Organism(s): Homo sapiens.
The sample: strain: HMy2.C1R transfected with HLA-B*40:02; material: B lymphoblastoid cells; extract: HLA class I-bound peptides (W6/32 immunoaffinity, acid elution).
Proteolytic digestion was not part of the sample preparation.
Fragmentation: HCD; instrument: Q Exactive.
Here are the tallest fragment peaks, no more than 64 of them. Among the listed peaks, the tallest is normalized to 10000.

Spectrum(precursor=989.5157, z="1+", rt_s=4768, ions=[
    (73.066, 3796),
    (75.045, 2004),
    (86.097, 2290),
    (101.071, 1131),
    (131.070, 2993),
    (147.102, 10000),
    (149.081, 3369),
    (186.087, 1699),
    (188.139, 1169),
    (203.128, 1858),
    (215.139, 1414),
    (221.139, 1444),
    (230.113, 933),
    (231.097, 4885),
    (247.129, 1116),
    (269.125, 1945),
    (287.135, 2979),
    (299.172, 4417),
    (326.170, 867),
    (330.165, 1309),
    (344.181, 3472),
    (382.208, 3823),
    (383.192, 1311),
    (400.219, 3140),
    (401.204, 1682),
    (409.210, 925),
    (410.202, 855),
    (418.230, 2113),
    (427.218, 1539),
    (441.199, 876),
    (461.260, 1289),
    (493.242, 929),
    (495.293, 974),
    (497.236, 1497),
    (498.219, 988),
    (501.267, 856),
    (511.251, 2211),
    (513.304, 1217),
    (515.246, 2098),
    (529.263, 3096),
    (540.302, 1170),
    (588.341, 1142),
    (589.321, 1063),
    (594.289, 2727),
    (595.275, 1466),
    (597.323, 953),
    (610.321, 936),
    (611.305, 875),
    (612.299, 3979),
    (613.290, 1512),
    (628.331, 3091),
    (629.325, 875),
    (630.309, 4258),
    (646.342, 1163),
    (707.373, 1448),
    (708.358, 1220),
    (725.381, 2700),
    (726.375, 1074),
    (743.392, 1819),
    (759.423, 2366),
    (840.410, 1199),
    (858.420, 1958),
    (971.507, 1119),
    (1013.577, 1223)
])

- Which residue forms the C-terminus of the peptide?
  Leucine or isoleucine (L/I)

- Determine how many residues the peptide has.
  Residue count: 9.

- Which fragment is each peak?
  b2+ (231.097), internal IGQ (299.172), b6+ (630.309), b6-H2O+ (612.299), b3+ (344.181), internal IGQT (400.219), b5+ (529.263), y6-H2O+ (628.331), internal GQT (287.135), b7-H2O+ (725.381), y7+ (759.423), immonium L/I (86.097), b5-H2O+ (511.251), b8+ (858.420), internal GQT-H2O (269.125), b7+ (743.392), b4+ (401.204), b4-H2O+ (383.192), internal TLD (330.165), y4+ (461.260), b8-H2O+ (840.410), y6+ (646.342), immonium Q (101.071), parent-H2O+ (971.507), y2+ (247.129), y5+ (589.321), a5+ (501.267)

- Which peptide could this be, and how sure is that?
  1. TEIGQTLDL (0.99)

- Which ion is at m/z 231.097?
  Ion: b2+. m/z: 231.097. Corresponds to the first 2 residues (TE), charge 1+.

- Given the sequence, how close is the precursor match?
  The calculated m/z equals 989.5150; accordingly, the error equals +0.7 ppm.

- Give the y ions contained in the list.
  y2, y4, y5, y6 and y7.

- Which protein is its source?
  Farnesyl pyrophosphate synthase (FDPS, P14324), residues 233 to 241.